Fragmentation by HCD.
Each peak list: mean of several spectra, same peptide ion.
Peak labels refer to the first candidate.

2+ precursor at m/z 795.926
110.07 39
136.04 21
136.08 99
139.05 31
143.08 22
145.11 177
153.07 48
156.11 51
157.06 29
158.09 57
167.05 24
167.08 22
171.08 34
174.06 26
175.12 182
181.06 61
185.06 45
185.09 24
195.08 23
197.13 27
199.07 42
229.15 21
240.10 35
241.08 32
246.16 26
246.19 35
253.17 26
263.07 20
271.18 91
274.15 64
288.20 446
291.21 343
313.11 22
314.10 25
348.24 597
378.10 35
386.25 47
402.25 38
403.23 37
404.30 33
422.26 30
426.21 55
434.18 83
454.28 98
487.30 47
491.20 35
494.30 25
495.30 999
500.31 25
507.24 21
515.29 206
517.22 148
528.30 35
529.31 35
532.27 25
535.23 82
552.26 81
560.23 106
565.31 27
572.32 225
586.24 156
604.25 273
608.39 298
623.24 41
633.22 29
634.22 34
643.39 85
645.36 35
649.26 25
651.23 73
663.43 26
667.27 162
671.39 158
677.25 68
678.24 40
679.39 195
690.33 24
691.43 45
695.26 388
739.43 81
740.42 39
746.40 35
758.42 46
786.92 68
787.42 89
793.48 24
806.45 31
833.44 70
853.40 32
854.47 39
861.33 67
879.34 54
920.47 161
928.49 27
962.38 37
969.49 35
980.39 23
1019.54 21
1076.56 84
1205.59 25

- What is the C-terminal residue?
  Arginine [R].

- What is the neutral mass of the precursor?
  (m/z − 1.00728) × 2 = 1589.837 Da.

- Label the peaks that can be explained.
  [(145.11, "cleaved tag"), (158.09, "y1-NH3"), (175.12, "y1"), (271.18, "y2-NH3"), (288.20, "y2"), (386.25, "b2"), (403.23, "y3"), (487.30, "a3"), (515.29, "b3"), (532.27, "y4"), (572.32, "b4"), (643.39, "a5"), (645.36, "y5"), (671.39, "b5"), (746.40, "y6"), (758.42, "b6"), (786.92, "precursor-H2O++"), (787.42, "precursor-NH3++"), (833.44, "y7"), (920.47, "y8"), (928.49, "b8-H2O"), (1019.54, "y9"), (1076.56, "y10"), (1205.59, "y11")]

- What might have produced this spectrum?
  (itraq4)-LQEGVSSTIEDLR [99%]

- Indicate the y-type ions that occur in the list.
  y1, y2, y3, y4, y5, y6, y7, y8, y9, y10 and y11.